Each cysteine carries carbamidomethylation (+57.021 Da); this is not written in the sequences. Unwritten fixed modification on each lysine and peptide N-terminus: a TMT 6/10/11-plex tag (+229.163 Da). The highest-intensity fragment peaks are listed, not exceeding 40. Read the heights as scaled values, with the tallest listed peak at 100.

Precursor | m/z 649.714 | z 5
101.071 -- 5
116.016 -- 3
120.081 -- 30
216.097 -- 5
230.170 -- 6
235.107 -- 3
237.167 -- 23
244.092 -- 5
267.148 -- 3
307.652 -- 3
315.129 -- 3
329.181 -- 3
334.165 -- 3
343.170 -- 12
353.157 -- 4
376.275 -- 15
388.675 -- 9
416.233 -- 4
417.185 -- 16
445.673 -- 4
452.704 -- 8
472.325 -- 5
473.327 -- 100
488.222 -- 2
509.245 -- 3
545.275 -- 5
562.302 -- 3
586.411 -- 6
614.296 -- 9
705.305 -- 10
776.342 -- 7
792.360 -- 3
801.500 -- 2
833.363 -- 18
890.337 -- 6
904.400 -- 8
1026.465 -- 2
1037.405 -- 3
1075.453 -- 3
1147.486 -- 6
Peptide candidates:
1. ADECAGAADGLPGRES(+79.97)PADFFSQLPK 90%
Modified residues: phosphorylation on S16 | Molecular formula: C132[13C]8H217N34[15N]2O48PS | Monoisotopic mass: 3243.5313 Da | Backbone bonds with an ion: 12 of 25 | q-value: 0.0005 | Species: Danio rerio | Order not fixed by the main ion series: A1-D2, A8-G10, L11-D19, S22-Q23
Ions assigned: {"imm(Q)": 101.071, "imm(F)": 120.081, "int(SQ)": 216.097, "tag ion": 230.170, "int(FS)": 235.107, "y2++": 237.167, "int(ADG)": 244.092, "int(GAAD)": 315.129, "int(SQL)": 329.181, "int(GRE)": 343.170, "y1": 376.275, "b2": 416.233, "y2": 473.327, "b3": 545.275, "y3": 586.411, "b4": 705.305, "b5": 776.342, "y5": 801.500, "b6": 833.363, "b7": 904.400, "b19-H3PO4++": 1026.465, "b19++": 1075.453, "b10": 1147.486}

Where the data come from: The sample is from Danio rerio. Sample details: material: liver; extract: IMAC phosphopeptide enrichment; tmt mix: wild type and elovl6 knockout livers. Digestion of the proteins employed trypsin. Spectra were recorded on Q Exactive Plus using HCD fragmentation.